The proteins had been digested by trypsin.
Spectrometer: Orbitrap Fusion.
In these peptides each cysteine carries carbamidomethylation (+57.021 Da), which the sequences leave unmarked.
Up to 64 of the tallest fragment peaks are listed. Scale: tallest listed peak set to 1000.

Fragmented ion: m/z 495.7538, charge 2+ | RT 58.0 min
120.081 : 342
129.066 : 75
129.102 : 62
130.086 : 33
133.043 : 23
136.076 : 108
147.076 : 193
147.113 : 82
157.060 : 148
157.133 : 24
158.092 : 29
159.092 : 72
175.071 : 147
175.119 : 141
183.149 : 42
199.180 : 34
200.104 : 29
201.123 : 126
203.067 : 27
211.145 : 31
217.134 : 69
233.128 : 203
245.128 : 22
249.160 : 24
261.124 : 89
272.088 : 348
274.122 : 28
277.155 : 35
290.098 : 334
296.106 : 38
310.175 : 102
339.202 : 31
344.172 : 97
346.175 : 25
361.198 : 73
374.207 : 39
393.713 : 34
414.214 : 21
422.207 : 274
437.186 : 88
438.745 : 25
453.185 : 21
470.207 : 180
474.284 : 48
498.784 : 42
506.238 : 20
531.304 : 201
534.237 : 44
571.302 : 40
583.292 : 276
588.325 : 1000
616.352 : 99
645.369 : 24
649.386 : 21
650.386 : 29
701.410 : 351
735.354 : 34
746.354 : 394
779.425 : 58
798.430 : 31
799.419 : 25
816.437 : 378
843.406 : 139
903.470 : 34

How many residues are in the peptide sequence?
The peptide has 9 residues.

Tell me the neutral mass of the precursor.
Taking the proton mass 1.00728 off the m/z and then multiplying by 2 gives 989.493 Da.

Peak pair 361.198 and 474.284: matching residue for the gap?
The separation is 113.086, consistent with leucine or isoleucine (L/I) at residue mass 113.084.

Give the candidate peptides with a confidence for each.
SSDLGGLWR
Est. probability: 99%

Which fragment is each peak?
147.076 [a2+], 157.060 [b2-H2O+], 158.092 [y1-NH3+], 159.092 [immonium W], 175.071 [b2+], 175.119 [y1+], 203.067 [int. SD], 272.088 [b3-H2O+], 290.098 [b3+], 344.172 [y2-NH3+], 361.198 [y2+], 414.214 [int. GGLW], 474.284 [y3+], 531.304 [y4+], 571.302 [y5-NH3+], 588.325 [y5+], 701.410 [y6+], 798.430 [y7-H2O+], 816.437 [y7+], 903.470 [y8+]
Likely interfering peptide: FPYLCYK (2+), giving 147.113 [y1+], 245.128 [b2+], 310.175 [y2+], 470.207 [y3+], 583.292 [y4+], 746.354 [y5+], 843.406 [y6+]